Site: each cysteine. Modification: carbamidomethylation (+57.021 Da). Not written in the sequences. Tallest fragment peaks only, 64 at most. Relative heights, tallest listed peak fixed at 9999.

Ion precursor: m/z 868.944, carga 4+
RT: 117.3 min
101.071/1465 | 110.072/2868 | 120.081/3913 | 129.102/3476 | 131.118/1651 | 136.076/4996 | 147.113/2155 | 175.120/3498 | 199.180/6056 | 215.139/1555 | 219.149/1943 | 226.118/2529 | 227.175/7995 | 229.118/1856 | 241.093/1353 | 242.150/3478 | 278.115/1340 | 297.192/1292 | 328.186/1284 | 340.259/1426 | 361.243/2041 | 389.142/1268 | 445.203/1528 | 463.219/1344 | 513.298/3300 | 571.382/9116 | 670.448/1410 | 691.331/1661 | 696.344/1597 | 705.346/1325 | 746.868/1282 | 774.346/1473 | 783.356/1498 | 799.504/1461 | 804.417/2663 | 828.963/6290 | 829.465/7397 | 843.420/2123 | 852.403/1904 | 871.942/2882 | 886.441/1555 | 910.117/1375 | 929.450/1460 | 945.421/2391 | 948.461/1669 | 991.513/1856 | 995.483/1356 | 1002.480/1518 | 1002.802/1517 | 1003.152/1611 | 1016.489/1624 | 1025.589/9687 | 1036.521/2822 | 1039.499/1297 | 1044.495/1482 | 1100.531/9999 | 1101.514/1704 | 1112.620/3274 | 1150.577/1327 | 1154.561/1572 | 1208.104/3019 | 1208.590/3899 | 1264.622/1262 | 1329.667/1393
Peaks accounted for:
  101.071 immonium Q
  110.072 immonium H
  136.076 immonium Y
  175.120 y(1)
  199.180 a(2)
  227.175 b(2)
  242.150 internal VAA
  340.259 b(3)
  696.344 y(12)²⁺
  746.868 y(13)²⁺
  843.420 y(22)³⁺
  871.942 y(15)²⁺
  886.441 y(23)³⁺
  910.117 y(24)³⁺
  929.450 y(16)²⁺
  945.421 y(8)
  1002.480 y(26)³⁺
  1036.521 y(18)²⁺
  1044.495 y(9)
  1150.577 y(20)²⁺
  1208.104 y(21)²⁺
  1264.622 y(22)²⁺
First choice: LLLQYNAEIDDITLDHLTPLHVAAHCGHHR, very high, 99%
Modified residues: only the fixed ones
Formula: C153H238N46O45S
Protein match: Ankyrin-1 (Ank1, Q02357)
Protein's organism: Mus musculus
Measured neutral mass: 3471.747 Da
Order taken from the database: Y5-N6, D11-I12, T13-L14, H16-L17, P19-H21, A23-H29

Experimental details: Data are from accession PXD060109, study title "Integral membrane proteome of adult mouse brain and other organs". The material is from Mus musculus. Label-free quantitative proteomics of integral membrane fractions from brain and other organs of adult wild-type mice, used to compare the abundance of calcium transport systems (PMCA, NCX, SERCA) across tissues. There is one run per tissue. Sample conditions: genotype: wild type; material: lung; extract: integral membrane fraction (carbonate-extracted); time: adult. Protease for the digest: trypsin.